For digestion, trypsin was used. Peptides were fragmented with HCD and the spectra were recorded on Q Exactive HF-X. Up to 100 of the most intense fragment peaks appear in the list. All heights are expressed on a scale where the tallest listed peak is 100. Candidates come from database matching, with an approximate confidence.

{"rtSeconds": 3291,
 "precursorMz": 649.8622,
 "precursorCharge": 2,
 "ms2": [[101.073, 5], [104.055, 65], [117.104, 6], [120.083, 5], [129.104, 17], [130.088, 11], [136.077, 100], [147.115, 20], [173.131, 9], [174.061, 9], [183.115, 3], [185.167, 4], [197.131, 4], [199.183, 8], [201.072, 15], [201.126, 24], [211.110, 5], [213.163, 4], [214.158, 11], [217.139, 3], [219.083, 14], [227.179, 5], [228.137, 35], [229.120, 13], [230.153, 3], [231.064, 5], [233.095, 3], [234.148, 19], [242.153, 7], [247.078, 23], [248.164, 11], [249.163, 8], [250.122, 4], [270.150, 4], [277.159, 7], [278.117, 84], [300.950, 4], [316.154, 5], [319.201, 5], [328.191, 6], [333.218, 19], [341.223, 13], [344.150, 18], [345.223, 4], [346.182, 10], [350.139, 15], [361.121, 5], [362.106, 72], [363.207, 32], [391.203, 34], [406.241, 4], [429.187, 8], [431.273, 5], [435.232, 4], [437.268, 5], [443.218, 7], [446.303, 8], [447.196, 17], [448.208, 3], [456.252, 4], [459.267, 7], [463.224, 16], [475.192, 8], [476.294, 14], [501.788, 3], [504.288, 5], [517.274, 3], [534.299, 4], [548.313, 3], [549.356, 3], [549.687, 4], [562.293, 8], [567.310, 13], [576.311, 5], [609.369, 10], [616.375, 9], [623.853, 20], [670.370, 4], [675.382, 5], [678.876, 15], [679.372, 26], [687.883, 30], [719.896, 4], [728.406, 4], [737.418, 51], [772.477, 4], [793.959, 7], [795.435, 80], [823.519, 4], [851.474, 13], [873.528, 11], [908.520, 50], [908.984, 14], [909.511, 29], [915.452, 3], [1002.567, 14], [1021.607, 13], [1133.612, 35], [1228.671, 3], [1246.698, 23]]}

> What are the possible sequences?
GGYLLGEYLVSK, probability 0.99

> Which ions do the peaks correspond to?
[(136.077, "immonium Y"), (278.117, "b3"), (795.435, "y7"), (908.520, "y8"), (391.203, "b4"), (363.207, "a4"), (147.115, "y1"), (333.218, "y3"), (234.148, "y2"), (129.104, "y1-H2O"), (463.224, "internal LGEY"), (350.139, "internal GEY"), (476.294, "a5"), (1021.607, "y9"), (130.088, "y1-NH3"), (609.369, "y5"), (446.303, "y4"), (504.288, "b5"), (250.122, "a3")]

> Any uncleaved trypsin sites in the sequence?
No missed sites.